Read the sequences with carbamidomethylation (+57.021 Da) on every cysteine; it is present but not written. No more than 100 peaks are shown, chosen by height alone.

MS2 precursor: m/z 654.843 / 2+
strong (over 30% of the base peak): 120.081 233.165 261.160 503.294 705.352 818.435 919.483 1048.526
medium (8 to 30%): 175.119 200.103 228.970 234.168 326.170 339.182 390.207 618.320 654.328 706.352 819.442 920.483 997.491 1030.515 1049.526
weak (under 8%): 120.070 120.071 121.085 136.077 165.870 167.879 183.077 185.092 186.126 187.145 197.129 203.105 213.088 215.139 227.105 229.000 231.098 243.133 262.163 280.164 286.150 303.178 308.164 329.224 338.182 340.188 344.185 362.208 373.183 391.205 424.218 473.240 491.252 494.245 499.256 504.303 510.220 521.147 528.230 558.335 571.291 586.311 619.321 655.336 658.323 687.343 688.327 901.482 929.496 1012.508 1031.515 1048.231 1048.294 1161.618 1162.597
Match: FLETLSDISQR - high
Chemical formula: C57H93N15O20; Intensity explained: 82%; Bonds covered: 10 of 10; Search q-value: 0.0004; Residues whose order the peaks leave open: none
Ions assigned: imm. F at 120.081; imm. F isotope at 121.085; y1 at 175.119; int TL-CO at 187.145; int TL-H2O at 197.129; int ET-CO at 203.105; int ET-H2O at 213.088; int TL at 215.139; int ET at 231.098; a2 at 233.165; a2 isotope at 234.168; int LE at 243.133; b2 at 261.160; b2 isotope at 262.163; y2-NH3 at 286.150; y2 at 303.178; a3 at 362.208; y3-NH3 at 373.183; b3 at 390.207; b4-H2O at 473.240; b4 at 491.252; y4 at 503.294; y5 at 618.320; y5 isotope at 619.321; y6-H2O at 687.343; y6-NH3 at 688.327; y6 at 705.352; y6 isotope at 706.352; y7 at 818.435; y7 isotope at 819.442; b8 at 919.483; b8 isotope at 920.483; y9-H2O at 1030.515; y9-H2O isotope at 1031.515; y9 at 1048.526; y9 isotope at 1049.526; y10 at 1161.618

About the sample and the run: Proteolysis: trypsin. Instrument: Orbitrap Exploris 480 (fragmentation by HCD).